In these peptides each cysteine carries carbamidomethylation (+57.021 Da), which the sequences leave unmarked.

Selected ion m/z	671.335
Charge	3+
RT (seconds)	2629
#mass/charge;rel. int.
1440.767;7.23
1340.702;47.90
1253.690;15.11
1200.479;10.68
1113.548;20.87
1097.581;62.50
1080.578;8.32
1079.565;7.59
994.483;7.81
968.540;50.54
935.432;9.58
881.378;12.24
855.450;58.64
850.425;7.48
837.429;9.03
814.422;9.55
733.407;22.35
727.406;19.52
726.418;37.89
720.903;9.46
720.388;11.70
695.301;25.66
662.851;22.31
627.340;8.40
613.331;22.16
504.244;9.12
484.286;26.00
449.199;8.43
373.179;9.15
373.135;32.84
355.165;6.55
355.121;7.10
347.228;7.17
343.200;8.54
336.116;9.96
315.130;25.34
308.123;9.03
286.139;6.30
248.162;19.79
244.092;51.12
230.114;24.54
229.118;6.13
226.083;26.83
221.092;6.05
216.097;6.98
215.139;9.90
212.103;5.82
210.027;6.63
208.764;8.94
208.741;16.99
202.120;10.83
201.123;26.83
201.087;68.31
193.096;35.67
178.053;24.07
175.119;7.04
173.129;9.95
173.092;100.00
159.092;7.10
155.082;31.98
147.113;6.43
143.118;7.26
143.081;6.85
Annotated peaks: 147.113 (y1+ +K), 248.162 (y2+ +T), 347.228 (y3+ +V), 484.286 (y4+ +H), 613.331 (y5+ +E), 726.418 (y6+ +L), 855.450 (y7+ +E), 968.540 (y8+ +I), 1097.581 (y9+ +E), 1253.690 (y11+ +GV), 627.340 (y11++), 1340.702 (y12+ +S), 720.388 (y13++ +V), 201.087 (b2+ +AE), 315.130 (b3+ +N), 1079.565 (y9-H2O+), 173.092 (a2+), 173.129 (internal VT-CO), 201.123 (internal VT), 216.097 (internal EN-CO), 226.083 (internal EN-H2O), 229.118 (internal EV), 244.092 (internal EN), 286.139 (internal GVE), 343.200 (internal VSGV), 373.135 (internal ENE)
Leading candidate: AENEEVSGVEIELEHVTK (confident, 99%)
Chemical formula: C85H138N22O34
Cleavages seen: 14 of 17
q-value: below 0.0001
Protein match: ABC-type quaternary amine transporter (RAM_00490, A0A9R0U5C7)
Protein's organism: Amycolatopsis mediterranei

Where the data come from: Sample organism: Amycolatopsis mediterranei S699. Recorded for this sample: material: cells. The protein sample was treated with trypsin for digestion. The instrument in this experiment was Q Exactive.